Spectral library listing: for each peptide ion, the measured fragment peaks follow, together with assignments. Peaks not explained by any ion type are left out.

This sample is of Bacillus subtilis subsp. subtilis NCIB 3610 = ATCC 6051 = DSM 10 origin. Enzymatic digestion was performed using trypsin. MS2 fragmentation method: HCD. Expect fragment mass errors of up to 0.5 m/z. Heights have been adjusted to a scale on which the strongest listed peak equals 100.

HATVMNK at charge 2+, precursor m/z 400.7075
209.12 (100) = b2
244.12 (24) = y2-NH3
261.16 (37) = y2
292.18 (11) = b3-H2O
310.17 (28) = b3
375.12 (9) = y3-NH3
381.16 (8) = a4
409.16 (46) = b4
410.08 (7) = b4 iso1
491.29 (6) = y4
522.20 (9) = b5-H2O
540.20 (29) = b5
541.23 (5) = b5 iso1
592.18 (29) = y5
593.15 (7) = y5 iso1
646.27 (5) = y6-NH3
654.20 (10) = b6
663.31 (36) = y6
664.31 (4) = y6 iso1
Certainty: 0.99

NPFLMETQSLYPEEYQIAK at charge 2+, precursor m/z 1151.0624
212.18 (31) = b2
313.23 (9) = y3-H2O
331.20 (21) = y3 or a3
341.10 (23) = b3-H2O
342.12 (42) = b3-NH3
359.18 (92) = b3
360.14 (12) = b3 iso1
442.11 (8) = y4-NH3
444.31 (12) = a4
454.18 (9) = b4-H2O
455.09 (21) = b4-NH3
459.18 (19) = y4
472.22 (58) = b4
473.27 (14) = b4 iso1
575.19 (8) = a5
586.16 (20) = b5-NH3
603.15 (15) = b5
604.07 (8) = b5 iso1
622.26 (22) = y5
623.09 (7) = y5 iso1
704.13 (8) = a6
732.14 (19) = b6
751.27 (7) = y6
816.40 (7) = b7-NH3
833.16 (7) = b7
943.32 (6) = b8-H2O
961.37 (8) = b8
977.44 (100) = y8
978.43 (32) = y8 iso1
1140.56 (60) = y9
1141.89 (21) = p-H2O++
Certainty: 0.99

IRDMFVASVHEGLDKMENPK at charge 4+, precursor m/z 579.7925
244.29 (100) = y2 or y4++
358.11 (19) = y3
385.26 (22) = b3
487.23 (16) = y4
516.20 (45) = b4
517.16 (16) = b4 iso1
552.25 (20) = y15+++
618.20 (28) = y5
643.38 (13) = b11++
649.63 (74) = y11++
663.27 (97) = b5
664.32 (31) = b5 iso1
742.79 (49) = y13++
778.22 (77) = y14++
785.88 (14) = b14++
1031.48 (15) = y9
Certainty: 0.99